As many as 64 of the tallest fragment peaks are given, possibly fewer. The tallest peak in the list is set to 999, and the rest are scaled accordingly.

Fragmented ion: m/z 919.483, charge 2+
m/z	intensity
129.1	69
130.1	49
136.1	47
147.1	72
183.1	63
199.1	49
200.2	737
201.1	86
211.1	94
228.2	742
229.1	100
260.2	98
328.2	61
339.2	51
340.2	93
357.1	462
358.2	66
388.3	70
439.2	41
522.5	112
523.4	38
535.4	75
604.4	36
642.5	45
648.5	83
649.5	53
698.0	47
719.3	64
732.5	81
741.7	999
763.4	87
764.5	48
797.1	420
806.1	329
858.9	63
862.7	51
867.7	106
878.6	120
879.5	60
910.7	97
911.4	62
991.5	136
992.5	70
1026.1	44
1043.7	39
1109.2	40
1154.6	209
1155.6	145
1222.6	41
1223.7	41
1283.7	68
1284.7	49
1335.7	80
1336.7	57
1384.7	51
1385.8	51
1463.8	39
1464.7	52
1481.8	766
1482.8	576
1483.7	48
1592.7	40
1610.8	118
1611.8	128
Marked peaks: y1 +K (147.1), y2 +L (260.2), y3 +K (388.3), y4 +F (535.4), y5 +L (648.5), y6 +D (763.4), y7 +D (878.6), y8 +I (991.5), y9 +Y (1154.6), y10 +E (1283.7), y10^2 (642.5), y11 +T (1384.7), y12 +P (1481.8), y12^2 (741.7), y13 +E (1610.8), y13^2 (806.1), b2 +NI (228.2), b3 +E (357.1), y1-H2O (129.1), y12-H2O (1463.8), y12-NH3 (1464.7), y12-H2O^2 (732.5), y13-H2O (1592.7), y13-H2O^2 (797.1), b2-NH3 (211.1), b3-H2O (339.2), b3-NH3 (340.2), a2 (200.2), prec-H2O^2 (910.7), imm Y (136.1), b3 13C (358.2), y6 13C (764.5), y7 13C (879.5), y8 13C (992.5), y9 13C (1155.6), y10 13C (1284.7), y11 13C (1385.8), y12 13C (1482.8), y13 13C (1611.8)
Peptide call: NIEPTEYIDDLFKLK (99%)
Chemical formula: C85H132N18O27
Calculated mass: 1836.9509 Da
Cleavages seen: 13 of 14
Protein's organism: Mus musculus
Neutral mass: 1836.951 Da

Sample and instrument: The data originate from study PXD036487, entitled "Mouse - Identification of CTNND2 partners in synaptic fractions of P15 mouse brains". The material is from Mus musculus. Experimental condition: strain: Swiss; material: brain synaptic membrane fraction; time: postnatal day 15. The enzyme used for digestion was trypsin. Instrument = Orbitrap Fusion; fragmentation = HCD. MS2 resolution: low (0.5 m/z tolerance).